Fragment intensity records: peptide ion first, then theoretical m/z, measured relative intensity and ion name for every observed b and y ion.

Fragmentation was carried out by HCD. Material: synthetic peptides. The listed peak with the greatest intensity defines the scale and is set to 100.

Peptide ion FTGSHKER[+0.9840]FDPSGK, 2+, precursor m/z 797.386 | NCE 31
147.1128;2 y1
204.1343;10 y2
249.1234;3 b2
291.1663;8 y3
388.2191;100 y4
503.2460;7 y5
530.2358;7 b5
650.3144;8 y6
658.3307;9 b6
673.3284;3 y12++
723.8522;3 y13++
724.3337;2 b13++
787.3734;5 b7
936.4421;3 y8
1064.5371;3 y9
1206.5538;14 b10

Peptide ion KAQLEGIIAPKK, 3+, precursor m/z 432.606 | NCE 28
147.1128;5 y1
186.6339;3 y3++
200.1394;2 b2
222.1525;8 y4++
275.2078;11 y2
278.6945;17 y5++
285.6659;4 b5++
314.1767;3 b6++
328.1979;8 b3
335.2365;2 y6++
363.7473;4 y7++
370.7187;2 b7++
372.2605;100 y3
427.2607;2 b8++
441.2820;21 b4
443.2976;92 y4
556.3817;88 y5
570.3246;11 b5
584.3585;5 y11++
627.3461;96 b6
669.4658;4 y6
726.4872;20 y7
740.4301;79 b7
853.5142;10 b8
855.5298;4 y8
924.5513;2 b9
968.6139;2 y9

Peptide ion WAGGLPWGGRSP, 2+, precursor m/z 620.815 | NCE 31
116.0706;1 y1
203.1026;1 y2
258.1237;11 b2
315.1452;2 b3
372.1666;10 b4
378.6930;15 y7++
416.2252;2 y4
473.2467;11 y5
485.2507;10 b5
659.3260;8 y6
756.3787;100 y7
869.4628;3 y8
926.4843;4 y9
983.5057;29 y10
1054.5428;13 y11

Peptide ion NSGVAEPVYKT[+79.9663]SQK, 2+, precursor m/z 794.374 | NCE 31
147.1128;12 y1
202.0822;75 b2
259.1037;100 b3
275.1714;7 y2
358.1721;52 b4
362.2034;13 y3
429.2092;21 b5
515.7521;9 y8++
558.2518;21 b6
693.8369;9 y12++
754.3730;12 b8
834.3757;11 y6
1030.4969;94 y8
1045.5312;8 b10
1159.5394;9 y9
1230.5765;52 y10

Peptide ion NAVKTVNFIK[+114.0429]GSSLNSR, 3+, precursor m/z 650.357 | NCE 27
175.1190;2 y1
186.0873;9 b2
262.1510;2 y2
285.1557;10 b3
364.2085;2 b7++
376.1939;4 y3
413.2507;1 b4
437.7427;6 b8++
481.7543;35 y8++
489.2780;5 y4
494.2847;1 b9++
514.2984;2 b5
538.2964;11 y9++
576.3100;10 y5
611.8306;5 y10++
613.3668;4 b6
615.3537;6 b10++
643.8644;1 b11++
663.3420;17 y6
668.8521;3 y11++
687.3804;1 b12++
718.3862;2 y12++
720.3635;100 y7
727.4097;18 b7
768.9101;4 y13++
787.4385;1 b14++
832.9576;18 y14++
874.4781;26 b8
882.4918;10 y15++
918.0103;1 y16++
962.5014;50 y8
987.5622;15 b9
1075.5854;4 y9

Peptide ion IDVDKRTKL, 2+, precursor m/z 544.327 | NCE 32
132.1019;2 y1
229.1183;37 b2
260.1969;4 y2
323.2239;13 y5++
328.1867;4 b3
380.7374;8 y6++
430.2716;60 y7++
443.2137;6 b4
478.7798;40 b8++
487.7851;100 y8++
517.3456;10 y4
645.4406;50 y5
760.4676;46 y6
859.5359;33 y7
956.5524;4 b8
974.5629;44 y8